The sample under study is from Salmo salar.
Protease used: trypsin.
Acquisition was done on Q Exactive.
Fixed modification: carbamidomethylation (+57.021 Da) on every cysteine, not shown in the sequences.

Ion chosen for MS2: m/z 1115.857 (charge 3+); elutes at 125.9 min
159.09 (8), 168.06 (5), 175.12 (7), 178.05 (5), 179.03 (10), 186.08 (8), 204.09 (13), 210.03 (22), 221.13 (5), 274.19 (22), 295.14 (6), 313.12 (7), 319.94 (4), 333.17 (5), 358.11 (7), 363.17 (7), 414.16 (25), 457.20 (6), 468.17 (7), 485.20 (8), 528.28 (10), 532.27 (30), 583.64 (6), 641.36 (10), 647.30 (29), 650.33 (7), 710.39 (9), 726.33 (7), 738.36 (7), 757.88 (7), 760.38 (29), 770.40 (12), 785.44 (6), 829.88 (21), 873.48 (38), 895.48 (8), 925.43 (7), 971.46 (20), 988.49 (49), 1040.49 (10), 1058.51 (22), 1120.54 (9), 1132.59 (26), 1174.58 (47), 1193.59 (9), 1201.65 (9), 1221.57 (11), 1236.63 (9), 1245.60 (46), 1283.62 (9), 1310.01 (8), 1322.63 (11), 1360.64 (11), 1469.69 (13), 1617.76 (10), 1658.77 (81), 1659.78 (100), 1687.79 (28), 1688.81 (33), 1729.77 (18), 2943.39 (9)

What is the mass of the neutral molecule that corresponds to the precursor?
The value is 3344.549 Da, the product of (m/z − 1.00728) and 3.

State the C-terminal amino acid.
It is arginine (R).

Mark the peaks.
y_14 isotope = 1659.78, y_14 = 1658.77, y_8 = 988.49, y_9 = 1174.58, y_10 = 1245.60, y_7 = 873.48, b_15 isotope = 1688.81, y_4 = 532.27, y_6 = 760.38, y_5 = 647.30, b_15 = 1687.79, int(PSND) = 414.16, y_2 = 274.19, b_10 = 1058.51, y_14++ = 829.88, y_8-NH3 = 971.46, b_13 = 1469.69, b_6 = 770.40, b_11 = 1221.57, b_12 = 1322.63, y_11 = 1360.64, b_4 = 528.28, b_10-H2O = 1040.49, b_5 = 641.36, b_26 = 2943.39, imm W = 159.09, int(PSNDA) = 485.20, y_1 = 175.12, b_13-H2O++ = 726.33

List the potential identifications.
{"LREEIEGSGSYTFFAPSNDAWDLLDEEVR": "almost certain, 99%"}

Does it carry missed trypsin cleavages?
The chain stayed uncut after R2, which makes 1.